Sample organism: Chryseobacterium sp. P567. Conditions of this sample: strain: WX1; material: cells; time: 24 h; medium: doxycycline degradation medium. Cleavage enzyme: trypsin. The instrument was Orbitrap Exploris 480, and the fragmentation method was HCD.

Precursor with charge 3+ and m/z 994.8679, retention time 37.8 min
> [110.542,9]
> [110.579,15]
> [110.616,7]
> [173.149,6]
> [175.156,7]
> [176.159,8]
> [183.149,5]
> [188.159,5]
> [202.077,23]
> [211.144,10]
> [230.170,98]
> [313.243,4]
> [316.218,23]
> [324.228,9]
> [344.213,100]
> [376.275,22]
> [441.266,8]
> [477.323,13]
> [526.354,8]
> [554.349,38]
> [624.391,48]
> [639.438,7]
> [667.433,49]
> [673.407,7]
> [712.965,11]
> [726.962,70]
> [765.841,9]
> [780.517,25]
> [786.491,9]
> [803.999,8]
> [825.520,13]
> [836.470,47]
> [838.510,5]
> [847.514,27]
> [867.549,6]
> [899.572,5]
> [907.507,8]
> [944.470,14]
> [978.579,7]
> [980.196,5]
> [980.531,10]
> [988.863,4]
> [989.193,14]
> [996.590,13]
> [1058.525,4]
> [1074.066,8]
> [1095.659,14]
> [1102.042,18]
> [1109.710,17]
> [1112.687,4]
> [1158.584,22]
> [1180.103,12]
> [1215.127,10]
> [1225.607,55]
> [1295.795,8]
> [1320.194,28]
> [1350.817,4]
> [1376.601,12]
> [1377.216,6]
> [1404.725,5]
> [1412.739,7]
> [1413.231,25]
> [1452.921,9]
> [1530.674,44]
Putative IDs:
* (tmt)-NPLIISEVK(tmt)PGC(triox)GC(cam)TAPDFTK(tmt), 90%
Modifications: a TMT 6/10/11-plex tag on the N-terminus, a TMT 6/10/11-plex tag on K9, trioxidation on C12, carbamidomethylation on C14 and a TMT 6/10/11-plex tag on K21
Elemental formula: C122[13C]12H219N28[15N]3O40S2
Calculated monoisotopic mass: 2981.5811 Da
Intensity explained: 79%
Residues whose order the peaks leave open: P10-G11, G13-T15, P17-D18
Peak identities:
> [110.542,9] = ?
> [110.579,15] = ?
> [110.616,7] = ?
> [173.149,6] = ?
> [175.156,7] = ?
> [176.159,8] = ?
> [183.149,5] = internal-PL-CO
> [188.159,5] = ?
> [202.077,23] = ?
> [211.144,10] = internal-PL
> [230.170,98] = intact tag
> [313.243,4] = ?
> [316.218,23] = a1
> [324.228,9] = internal-PLI
> [344.213,100] = b1
> [376.275,22] = y1
> [441.266,8] = b2
> [477.323,13] = y2
> [526.354,8] = a3
> [554.349,38] = b3
> [624.391,48] = y3
> [639.438,7] = a4
> [667.433,49] = b4
> [673.407,7] = internal-SEVK(tmt)
> [712.965,11] = ?
> [726.962,70] = b9++
> [765.841,9] = y12++
> [780.517,25] = b5
> [786.491,9] = ?
> [803.999,8] = b11++
> [825.520,13] = ?
> [836.470,47] = y5
> [838.510,5] = ?
> [847.514,27] = ?
> [867.549,6] = b6
> [899.572,5] = ?
> [907.507,8] = y6
> [944.470,14] = y13++
> [978.579,7] = b7-H2O
> [980.196,5] = ?
> [980.531,10] = ?
> [988.863,4] = p-H2O+++
> [989.193,14] = p-NH3+++
> [996.590,13] = b7
> [1058.525,4] = y15++
> [1074.066,8] = b16++
> [1095.659,14] = b8
> [1102.042,18] = y16++
> [1109.710,17] = ?
> [1112.687,4] = ?
> [1158.584,22] = y17++
> [1180.103,12] = b18++
> [1215.127,10] = y18++
> [1225.607,55] = y9
> [1295.795,8] = ?
> [1320.194,28] = y20++
> [1350.817,4] = ?
> [1376.601,12] = y10
> [1377.216,6] = ?
> [1404.725,5] = ?
> [1412.739,7] = ?
> [1413.231,25] = ?
> [1452.921,9] = b9
> [1530.674,44] = y12